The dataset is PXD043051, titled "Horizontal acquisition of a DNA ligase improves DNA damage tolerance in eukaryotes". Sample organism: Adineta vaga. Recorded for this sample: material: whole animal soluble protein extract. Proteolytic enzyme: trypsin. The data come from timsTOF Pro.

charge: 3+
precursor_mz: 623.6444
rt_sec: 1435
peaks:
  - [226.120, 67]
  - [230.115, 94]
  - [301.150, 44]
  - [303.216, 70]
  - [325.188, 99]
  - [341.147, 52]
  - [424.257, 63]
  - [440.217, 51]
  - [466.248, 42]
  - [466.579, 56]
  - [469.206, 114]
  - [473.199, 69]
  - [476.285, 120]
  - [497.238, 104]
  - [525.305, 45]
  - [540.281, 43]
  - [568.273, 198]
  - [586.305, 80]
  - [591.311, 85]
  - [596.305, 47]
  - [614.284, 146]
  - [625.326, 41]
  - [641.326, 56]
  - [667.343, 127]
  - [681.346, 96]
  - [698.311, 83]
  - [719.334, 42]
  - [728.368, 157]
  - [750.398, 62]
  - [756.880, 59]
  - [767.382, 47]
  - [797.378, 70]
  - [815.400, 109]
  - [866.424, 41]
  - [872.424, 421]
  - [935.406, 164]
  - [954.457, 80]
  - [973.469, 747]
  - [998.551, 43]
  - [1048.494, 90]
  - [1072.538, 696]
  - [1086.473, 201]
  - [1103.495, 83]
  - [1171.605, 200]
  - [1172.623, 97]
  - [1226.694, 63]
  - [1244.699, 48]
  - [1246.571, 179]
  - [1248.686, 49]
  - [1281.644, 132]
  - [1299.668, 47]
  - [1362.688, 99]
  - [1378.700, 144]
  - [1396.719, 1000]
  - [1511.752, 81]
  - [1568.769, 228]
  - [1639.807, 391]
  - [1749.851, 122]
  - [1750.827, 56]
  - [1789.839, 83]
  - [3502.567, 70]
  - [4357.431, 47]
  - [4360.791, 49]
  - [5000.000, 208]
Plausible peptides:
1) TQAGDPQVVTGSHDSTIR, probability 0.99
Formula: C76H125N25O30
Calculated mass: 1867.9024 Da
Error: +4.8 ppm
Precursor neutral mass: 1867.911 Da
Order not fixed by the main ion series: T1-Q2, S15-R18
Marked peaks:
226.120 → internal-PQ
230.115 → b2
301.150 → b3
325.188 → internal-PQV
341.147 → b4-NH3
424.257 → internal-PQVV
440.217 → internal-DPQV
473.199 → b5
476.285 → y4
525.305 → internal-PQVVT
586.305 → y11^2+
591.311 → y5
641.326 → y12-H2O^2+
698.311 → b7
728.368 → y6
797.378 → b8
815.400 → y7
872.424 → y8
973.469 → y9
1072.538 → y10
1171.605 → y11
1299.668 → y12
1378.700 → y13-H2O
1396.719 → y13
1511.752 → y14
1568.769 → y15
1639.807 → y16
1749.851 → y17-H2O
1750.827 → y17-NH3